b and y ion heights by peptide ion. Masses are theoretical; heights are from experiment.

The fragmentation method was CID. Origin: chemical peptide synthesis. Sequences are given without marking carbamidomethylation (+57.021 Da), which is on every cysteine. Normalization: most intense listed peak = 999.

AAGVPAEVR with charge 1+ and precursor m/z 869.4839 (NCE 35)
Mz 274.187 Int 849 y2
Mz 299.171 Int 50 b4
Mz 396.224 Int 125 b5
Mz 403.230 Int 75 y3
Mz 467.261 Int 75 b6
Mz 474.267 Int 50 y4
Mz 571.320 Int 999 y5
Mz 596.304 Int 524 b7
Mz 670.388 Int 250 y6
Mz 695.372 Int 225 b8
Mz 727.410 Int 724 y7
Mz 798.447 Int 200 y8

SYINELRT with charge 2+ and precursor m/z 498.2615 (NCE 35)
Mz 251.103 Int 619 b2
Mz 276.167 Int 280 y2
Mz 364.187 Int 290 b3
Mz 373.214 Int 300 y6++
Mz 389.251 Int 300 y3
Mz 438.732 Int 819 b7++
Mz 454.745 Int 80 y7++
Mz 478.230 Int 90 b4
Mz 518.293 Int 160 y4
Mz 607.272 Int 150 b5
Mz 632.336 Int 849 y5
Mz 720.356 Int 110 b6
Mz 745.420 Int 999 y6
Mz 876.457 Int 220 b7

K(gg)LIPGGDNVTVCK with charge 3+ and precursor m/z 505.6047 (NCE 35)
Mz 147.113 Int 50 y1
Mz 178.618 Int 20 b2++
Mz 235.160 Int 10 b3++
Mz 254.133 Int 20 y4++
Mz 303.668 Int 60 y5++
Mz 307.143 Int 859 y2
Mz 340.708 Int 20 b6++
Mz 356.229 Int 160 b2
Mz 360.689 Int 210 y6++
Mz 398.222 Int 90 b7++
Mz 406.212 Int 460 y3
Mz 418.203 Int 60 y7++
Mz 446.713 Int 70 y8++
Mz 455.243 Int 430 b8++
Mz 469.313 Int 999 b3
Mz 475.224 Int 20 y9++
Mz 507.260 Int 40 y4
Mz 523.750 Int 689 y10++
Mz 555.301 Int 310 b10++
Mz 566.366 Int 10 b4
Mz 580.292 Int 200 y11++
Mz 604.835 Int 160 b11++
Mz 606.328 Int 270 y5
Mz 623.388 Int 70 b5
Mz 636.834 Int 40 y12++
Mz 680.409 Int 60 b6
Mz 684.851 Int 220 b12++
Mz 720.371 Int 90 y6
Mz 795.436 Int 110 b7
Mz 835.398 Int 10 y7
Mz 892.419 Int 10 y8
Mz 909.479 Int 150 b8

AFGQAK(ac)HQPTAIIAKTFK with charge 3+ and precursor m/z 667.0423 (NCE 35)
Mz 219.113 Int 60 b2
Mz 262.166 Int 10 y4++
Mz 276.134 Int 80 b3
Mz 294.181 Int 50 y2
Mz 297.684 Int 10 y5++
Mz 354.226 Int 40 y6++
Mz 395.229 Int 110 y3
Mz 404.193 Int 50 b4
Mz 410.768 Int 80 y7++
Mz 446.287 Int 190 y8++
Mz 455.730 Int 60 b8++
Mz 475.230 Int 90 b5
Mz 504.257 Int 90 b9++
Mz 523.324 Int 120 y4
Mz 545.337 Int 350 y10++
Mz 554.780 Int 170 b10++
Mz 590.299 Int 420 b11++
Mz 594.361 Int 909 y5
Mz 609.366 Int 270 y11++
Mz 645.336 Int 719 b6
Mz 646.841 Int 310 b12++
Mz 677.896 Int 130 y12++
Mz 703.383 Int 190 b13++
Mz 707.445 Int 420 y6
Mz 738.902 Int 60 b14++
Mz 762.948 Int 190 y13++
Mz 782.394 Int 110 b7
Mz 798.467 Int 400 y14++
Mz 802.949 Int 80 b15++
Mz 820.529 Int 400 y7
Mz 853.473 Int 180 b16++
Mz 862.496 Int 170 y15++
Mz 891.007 Int 999 y16++
Mz 891.566 Int 959 y8
Mz 910.453 Int 180 b8
Mz 927.007 Int 140 b17++
Mz 964.541 Int 50 y17++
Mz 992.614 Int 100 y9
Mz 1089.667 Int 210 y10
Mz 1108.553 Int 20 b10
Mz 1179.591 Int 50 b11
Mz 1217.725 Int 10 y11
Mz 1292.675 Int 30 b12
Mz 1354.784 Int 20 y12
Mz 1405.759 Int 20 b13

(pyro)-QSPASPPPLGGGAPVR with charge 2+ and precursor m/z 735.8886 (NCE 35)
Mz 296.124 Int 20 b3
Mz 367.161 Int 20 b4
Mz 371.240 Int 90 y3
Mz 412.243 Int 20 y9++
Mz 442.277 Int 20 y4
Mz 454.193 Int 70 b5
Mz 460.769 Int 80 y10++
Mz 499.299 Int 20 y5
Mz 509.296 Int 999 y11++
Mz 552.812 Int 200 y12++
Mz 556.320 Int 50 y6
Mz 613.342 Int 80 y7
Mz 636.857 Int 130 y14++
Mz 648.299 Int 20 b7
Mz 680.373 Int 120 y15++
Mz 823.478 Int 40 y9
Mz 858.436 Int 40 b9
Mz 915.457 Int 20 b10
Mz 920.531 Int 60 y10
Mz 972.479 Int 10 b11
Mz 1017.584 Int 250 y11
Mz 1029.500 Int 20 b12
Mz 1100.537 Int 180 b13
Mz 1104.616 Int 10 y12
Mz 1296.658 Int 20 b15

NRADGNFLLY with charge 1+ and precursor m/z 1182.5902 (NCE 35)
Mz 342.188 Int 30 b3
Mz 408.249 Int 20 y3
Mz 457.215 Int 999 b4
Mz 514.237 Int 30 b5
Mz 555.318 Int 20 y4
Mz 628.280 Int 100 b6
Mz 669.361 Int 20 y5
Mz 726.382 Int 20 y6
Mz 775.348 Int 60 b7
Mz 888.432 Int 220 b8
Mz 912.446 Int 20 y8
Mz 1001.516 Int 629 b9
Mz 1068.547 Int 50 y9

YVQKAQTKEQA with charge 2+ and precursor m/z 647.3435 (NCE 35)
Mz 218.114 Int 20 y2
Mz 263.139 Int 250 b2
Mz 347.156 Int 40 y3
Mz 359.698 Int 20 b6++
Mz 391.198 Int 250 b3
Mz 452.248 Int 50 y8++
Mz 475.251 Int 280 y4
Mz 516.278 Int 539 y9++
Mz 519.293 Int 70 b4
Mz 538.790 Int 230 b9++
Mz 565.812 Int 170 y10++
Mz 576.299 Int 460 y5
Mz 590.330 Int 280 b5
Mz 602.820 Int 999 b10++
Mz 704.357 Int 130 y6
Mz 718.388 Int 270 b6
Mz 775.394 Int 350 y7
Mz 819.436 Int 240 b7
Mz 903.489 Int 300 y8
Mz 947.531 Int 220 b8
Mz 1031.548 Int 170 y9
Mz 1076.573 Int 140 b9

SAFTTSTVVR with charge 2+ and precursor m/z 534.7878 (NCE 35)
Mz 159.076 Int 19 b2
Mz 175.119 Int 77 y1
Mz 274.187 Int 115 y2
Mz 306.145 Int 154 b3
Mz 373.256 Int 96 y3
Mz 407.193 Int 192 b4
Mz 455.753 Int 999 y8++
Mz 474.303 Int 173 y4
Mz 491.272 Int 38 y9++
Mz 508.240 Int 192 b5
Mz 561.336 Int 423 y5
Mz 595.272 Int 58 b6
Mz 662.383 Int 461 y6
Mz 696.320 Int 38 b7
Mz 763.431 Int 557 y7
Mz 795.388 Int 58 b8
Mz 894.457 Int 77 b9
Mz 910.499 Int 327 y8